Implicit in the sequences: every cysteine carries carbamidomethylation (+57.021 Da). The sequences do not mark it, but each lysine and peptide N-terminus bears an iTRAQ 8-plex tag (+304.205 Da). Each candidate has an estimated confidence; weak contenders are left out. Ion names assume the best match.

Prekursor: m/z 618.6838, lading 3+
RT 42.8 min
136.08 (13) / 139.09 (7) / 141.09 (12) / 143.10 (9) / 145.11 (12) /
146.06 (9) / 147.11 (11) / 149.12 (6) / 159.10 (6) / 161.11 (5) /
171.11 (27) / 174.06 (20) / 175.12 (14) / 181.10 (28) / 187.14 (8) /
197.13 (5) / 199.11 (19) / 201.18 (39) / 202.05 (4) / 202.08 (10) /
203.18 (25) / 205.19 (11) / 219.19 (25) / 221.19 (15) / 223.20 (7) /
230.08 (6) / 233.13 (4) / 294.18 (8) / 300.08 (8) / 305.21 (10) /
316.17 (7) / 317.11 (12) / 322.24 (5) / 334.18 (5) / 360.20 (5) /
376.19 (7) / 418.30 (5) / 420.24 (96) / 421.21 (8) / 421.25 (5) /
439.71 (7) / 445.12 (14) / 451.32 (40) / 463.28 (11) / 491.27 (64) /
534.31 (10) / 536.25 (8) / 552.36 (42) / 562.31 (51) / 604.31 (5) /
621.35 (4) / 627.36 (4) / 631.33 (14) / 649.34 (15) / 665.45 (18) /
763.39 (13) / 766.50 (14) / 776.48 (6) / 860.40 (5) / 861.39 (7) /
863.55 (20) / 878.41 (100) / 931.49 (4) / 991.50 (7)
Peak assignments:
int. PT-CO	171.11
int. PT-H2O	181.10
int. PT	199.11
int. SN	202.08
int. ND	230.08
intact tag	305.21
int. SND	317.11
b1	420.24
y1	451.32
a2	463.28
b2	491.27
a3	534.31
y2	552.36
b3	562.31
a4	621.35
b4-H2O	631.33
b4	649.34
y3	665.45
b5	763.39
y4	766.50
b6-H2O	860.40
b6-NH3	861.39
y5	863.55
b6	878.41
b7	991.50
What it could be:
1. DAASNDIPTLTK (confidence 99%)
Chemical formula: C66[13C]14H136N20[15N]2O27; Calculated monoisotopic mass: 1853.0356 Da; Cleavages seen: 11 of 11; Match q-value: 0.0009; Measured neutral mass: 1853.030 Da

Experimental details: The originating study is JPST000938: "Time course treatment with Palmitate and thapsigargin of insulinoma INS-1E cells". The sample analysed here came from Rattus rattus. Sample conditions: material: INS-1E insulinoma cells; strain: INS-1E. The digest was prepared with trypsin. These are HCD spectra acquired on LTQ Orbitrap Velos.